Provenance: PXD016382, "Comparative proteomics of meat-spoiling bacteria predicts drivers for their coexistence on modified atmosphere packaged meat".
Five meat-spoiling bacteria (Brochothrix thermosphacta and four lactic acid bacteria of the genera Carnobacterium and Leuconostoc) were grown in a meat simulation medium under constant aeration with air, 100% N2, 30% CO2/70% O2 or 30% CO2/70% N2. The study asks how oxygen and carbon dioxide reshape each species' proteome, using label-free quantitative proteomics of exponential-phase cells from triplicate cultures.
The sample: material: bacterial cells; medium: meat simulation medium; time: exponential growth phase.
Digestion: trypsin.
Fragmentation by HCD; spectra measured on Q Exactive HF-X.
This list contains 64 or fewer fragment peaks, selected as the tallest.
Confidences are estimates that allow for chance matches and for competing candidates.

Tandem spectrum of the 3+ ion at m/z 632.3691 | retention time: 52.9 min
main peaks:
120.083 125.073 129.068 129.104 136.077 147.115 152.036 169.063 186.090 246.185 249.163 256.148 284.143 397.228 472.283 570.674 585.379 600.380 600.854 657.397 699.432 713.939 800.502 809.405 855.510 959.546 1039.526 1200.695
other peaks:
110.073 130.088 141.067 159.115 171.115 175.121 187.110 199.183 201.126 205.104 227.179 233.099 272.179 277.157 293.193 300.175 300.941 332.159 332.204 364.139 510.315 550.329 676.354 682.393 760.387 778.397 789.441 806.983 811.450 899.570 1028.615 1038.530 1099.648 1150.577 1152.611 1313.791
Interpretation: GQPWIITAEVTVKPEVK (confident)
Intensity explained: 44%; Bond coverage: 13 of 16; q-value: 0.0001; Protein's organism: Carnobacterium maltaromaticum; Observed mass: 1894.085 Da; Residues whose order the peaks leave open: G1-Q2, T11-V12, P14-E15
Identified fragments: 186.09 is b2; 397.23 is int. PWI; 169.06 is b2-NH3; 570.67 is y15+++; 713.94 is y13++; 472.28 is y4; 129.10 is y1-H2O; 657.40 is y12++; 246.19 is y2; 800.50 is y7; 1200.70 is y11; 855.51 is y15++; 147.12 is y1; 600.85 is y11++; 600.38 is y5; 1313.79 is y12; 1028.62 is y9; 899.57 is y8; 1099.65 is y10; 510.32 is int. PWII; 806.98 is y14++; 130.09 is y1-NH3; 550.33 is y10++